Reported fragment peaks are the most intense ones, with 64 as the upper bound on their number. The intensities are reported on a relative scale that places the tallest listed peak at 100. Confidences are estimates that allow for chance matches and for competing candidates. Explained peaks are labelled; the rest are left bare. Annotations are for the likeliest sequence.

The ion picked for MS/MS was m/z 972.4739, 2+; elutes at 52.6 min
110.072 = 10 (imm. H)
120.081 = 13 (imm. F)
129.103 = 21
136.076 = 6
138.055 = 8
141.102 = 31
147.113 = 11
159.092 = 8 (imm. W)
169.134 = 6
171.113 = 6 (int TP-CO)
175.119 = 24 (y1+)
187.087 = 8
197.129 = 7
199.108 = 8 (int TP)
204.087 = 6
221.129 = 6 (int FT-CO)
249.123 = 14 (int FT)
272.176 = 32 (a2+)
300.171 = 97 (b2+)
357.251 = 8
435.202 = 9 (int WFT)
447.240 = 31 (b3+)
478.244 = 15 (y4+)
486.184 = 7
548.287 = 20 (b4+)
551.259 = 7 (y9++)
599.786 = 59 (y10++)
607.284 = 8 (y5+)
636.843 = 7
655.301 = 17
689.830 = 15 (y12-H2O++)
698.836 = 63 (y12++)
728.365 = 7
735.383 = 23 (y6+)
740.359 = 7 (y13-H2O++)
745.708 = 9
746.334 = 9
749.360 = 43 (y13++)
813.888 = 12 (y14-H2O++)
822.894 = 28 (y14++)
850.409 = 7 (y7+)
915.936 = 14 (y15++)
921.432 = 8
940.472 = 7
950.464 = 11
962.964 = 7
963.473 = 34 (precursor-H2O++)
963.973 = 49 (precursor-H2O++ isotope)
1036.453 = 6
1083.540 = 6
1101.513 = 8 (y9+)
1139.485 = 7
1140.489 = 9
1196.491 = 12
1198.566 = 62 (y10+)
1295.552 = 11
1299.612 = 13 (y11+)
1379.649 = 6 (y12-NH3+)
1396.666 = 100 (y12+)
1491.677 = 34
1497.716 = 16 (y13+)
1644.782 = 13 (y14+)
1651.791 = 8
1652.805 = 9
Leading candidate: LWFTPTPHNDKEAMTR
P(correct): 99%
Modified residues: none | Error: -1.4 ppm | Cleavages seen: 12 of 15 | Taxon: Homo sapiens | Residues whose order the peaks leave open: H8-N9, A13-T15

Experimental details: The analysed material came from Homo sapiens. Experimental condition: material: bladder tissue; method: LC-MS/MS, Q Exactive HF. Protein digestion was performed with trypsin. Fragmentation type: HCD.